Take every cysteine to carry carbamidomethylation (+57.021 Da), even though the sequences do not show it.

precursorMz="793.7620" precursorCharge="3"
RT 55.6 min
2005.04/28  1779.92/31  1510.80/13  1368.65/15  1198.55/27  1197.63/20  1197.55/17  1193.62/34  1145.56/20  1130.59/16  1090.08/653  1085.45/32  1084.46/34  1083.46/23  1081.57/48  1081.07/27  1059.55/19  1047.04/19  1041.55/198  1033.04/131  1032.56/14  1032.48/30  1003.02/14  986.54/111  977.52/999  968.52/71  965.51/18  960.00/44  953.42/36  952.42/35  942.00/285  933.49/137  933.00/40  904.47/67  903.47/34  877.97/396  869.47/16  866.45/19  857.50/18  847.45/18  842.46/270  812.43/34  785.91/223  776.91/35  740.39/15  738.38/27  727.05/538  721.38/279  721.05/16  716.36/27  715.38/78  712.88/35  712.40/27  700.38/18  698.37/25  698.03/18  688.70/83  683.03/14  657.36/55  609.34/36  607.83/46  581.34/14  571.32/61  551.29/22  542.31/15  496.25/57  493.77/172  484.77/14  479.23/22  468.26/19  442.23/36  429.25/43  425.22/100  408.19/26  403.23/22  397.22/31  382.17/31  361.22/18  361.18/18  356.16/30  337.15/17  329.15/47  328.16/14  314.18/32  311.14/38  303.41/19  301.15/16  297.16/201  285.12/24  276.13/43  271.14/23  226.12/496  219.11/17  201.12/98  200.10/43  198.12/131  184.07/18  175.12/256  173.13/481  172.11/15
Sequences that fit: {"TVPQAQALEQVLDEQGIRLDR": 0.99}
Modified residues: none; Theoretical neutral mass: 2378.2554 Da; Intensity explained: 78%; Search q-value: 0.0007; Precursor neutral mass: 2378.264 Da; Order not shown by the fragments: T1-V2, E9-Q10, Q15-R18, L19-D20
Fragment annotation: 172.11: internal QA-28; 173.13: a2; 175.12: y1; 198.12: internal PQ-28; 200.10: internal QA; 201.12: b2; 226.12: internal PQ; 271.14: internal AQA; 297.16: internal PQA; 328.16: internal QAQ; 403.23: y3; 425.22: internal PQAQ; 429.25: y7^2+; 442.23: internal QALE; 484.77: y8-18^2+; 493.77: y8^2+; 496.25: internal PQAQA; 542.31: y4-17; 551.29: y9^2+; 607.83: y10^2+; 609.34: internal PQAQAL; 657.36: y11^2+; 712.88: y12-17^2+; 727.05: y19^3+; 776.91: y13-18^2+; 785.91: y13^2+; 842.46: y14^2+; 857.50: y7; 869.47: y15-17^2+; 877.97: y15^2+; 933.00: y16-18^2+; 933.49: y16-17^2+; 942.00: y16^2+; 968.52: y8-18; 977.52: y17^2+; 986.54: y8; 1033.04: y18-17^2+; 1041.55: y18^2+; 1081.07: y19-18^2+; 1081.57: y19-17^2+; 1090.08: y19^2+; 1197.63: y10-17

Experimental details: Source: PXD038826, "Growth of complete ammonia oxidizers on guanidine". Origin (species): Candidatus Nitrospira inopinata. The protease used was trypsin. These are HCD spectra acquired on Q Exactive HF.